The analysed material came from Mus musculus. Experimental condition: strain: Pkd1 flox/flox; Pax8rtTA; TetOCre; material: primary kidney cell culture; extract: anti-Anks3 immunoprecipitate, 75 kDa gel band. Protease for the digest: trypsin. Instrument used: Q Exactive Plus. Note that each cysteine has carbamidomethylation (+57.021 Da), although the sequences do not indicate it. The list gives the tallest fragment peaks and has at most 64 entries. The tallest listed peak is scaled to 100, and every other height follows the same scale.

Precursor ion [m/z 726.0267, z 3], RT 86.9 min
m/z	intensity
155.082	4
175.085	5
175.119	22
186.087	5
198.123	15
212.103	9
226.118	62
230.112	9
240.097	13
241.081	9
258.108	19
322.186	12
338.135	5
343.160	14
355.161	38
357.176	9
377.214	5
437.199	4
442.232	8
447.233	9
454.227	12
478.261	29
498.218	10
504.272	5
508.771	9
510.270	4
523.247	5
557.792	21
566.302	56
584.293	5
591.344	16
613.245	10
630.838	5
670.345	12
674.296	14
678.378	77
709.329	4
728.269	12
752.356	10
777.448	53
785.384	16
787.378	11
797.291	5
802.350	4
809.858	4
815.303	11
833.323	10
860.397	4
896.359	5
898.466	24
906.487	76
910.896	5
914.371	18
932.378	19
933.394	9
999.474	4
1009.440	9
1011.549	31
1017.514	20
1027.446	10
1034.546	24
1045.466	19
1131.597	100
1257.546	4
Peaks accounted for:
ion	m/z
y1+	175.12
y3+	377.21
y4+	478.26
y5+	591.34
y6+	678.38
y7+	777.45
y8+	906.49
y9+	1034.55
y10+	1131.60
y10++	566.30
b7+	833.32
b8+	932.38
b9+	1045.47
y9-NH3+	1017.51
y9-H2O++	508.77
y10-NH3++	557.79
b2-H2O+	241.08
b4-H2O+	498.22
b5-H2O+	613.25
b6-H2O+	728.27
b7-H2O+	815.30
b8-H2O+	914.37
b9-H2O+	1027.45
int(PQ-CO)	198.12
int(PQ)	226.12
int(QE-CO)	230.11
int(QE-H2O)	240.10
int(QE)	258.11
int(PQE)	355.16
int(QEV)	357.18
int(PQEV)	454.23
Candidate: EEKEDDSVLPQEVSITTTR
Match confidence: secure
Other possibilities: none in contention
Modifications: none
Elemental formula: C90H150N24O38
Calculated monoisotopic mass: 2175.0543 Da
Mass error: +1.8 ppm
Matched intensity: 75%
Bond coverage: 11 of 18
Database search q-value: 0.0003